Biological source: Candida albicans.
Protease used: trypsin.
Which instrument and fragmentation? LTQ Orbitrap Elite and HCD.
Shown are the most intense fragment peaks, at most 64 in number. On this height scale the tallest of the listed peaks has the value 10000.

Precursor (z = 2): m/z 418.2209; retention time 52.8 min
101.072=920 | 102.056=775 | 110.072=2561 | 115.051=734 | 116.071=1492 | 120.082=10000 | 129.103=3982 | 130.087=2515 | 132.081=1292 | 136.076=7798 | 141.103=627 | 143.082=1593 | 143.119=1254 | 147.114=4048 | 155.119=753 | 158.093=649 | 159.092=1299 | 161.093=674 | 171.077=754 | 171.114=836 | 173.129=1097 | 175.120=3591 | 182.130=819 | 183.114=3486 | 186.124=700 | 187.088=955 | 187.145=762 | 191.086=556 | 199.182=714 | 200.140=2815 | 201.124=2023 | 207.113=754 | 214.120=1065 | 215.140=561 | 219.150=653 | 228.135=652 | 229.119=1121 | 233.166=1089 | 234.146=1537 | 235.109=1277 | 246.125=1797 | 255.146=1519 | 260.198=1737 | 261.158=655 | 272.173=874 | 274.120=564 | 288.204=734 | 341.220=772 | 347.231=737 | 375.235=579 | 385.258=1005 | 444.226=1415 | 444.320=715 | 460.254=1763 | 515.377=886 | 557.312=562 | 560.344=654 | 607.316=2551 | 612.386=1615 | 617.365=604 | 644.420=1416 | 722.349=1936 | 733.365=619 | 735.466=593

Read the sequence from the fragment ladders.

Since the precursor at m/z 418.2209 has charge 2+, its neutral mass is 834.427 Da.

y ladder as read from the C-terminus, with water plus a proton (19.018) as the base:
y1 175.120: +156.102 = R
y2 272.173: +97.053 = P
y4 460.254: +188.081 = a gap that could be G + M, or S + T
y5 607.316: +147.062 = F
y6 722.349: +115.033 = D
From the final y ion to the full peptide (MH+): 113.09 = L/I

What the steps support is LDF(188.081 Da)PR; they leave the rest open. L is written for L/I.

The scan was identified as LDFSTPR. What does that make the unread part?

ST weighs 188.080, for the gap of 188.081.
Its calculated mass is 834.424 Da, and the precursor gives 834.427.

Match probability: 99%
Marked peaks: 120.08 = imm F, 158.09 = y1-NH3, 175.12 = y1, 201.12 = a2, 229.12 = b2, 255.15 = y2-NH3, 272.17 = y2, 460.25 = y4, 607.32 = y5, 722.35 = y6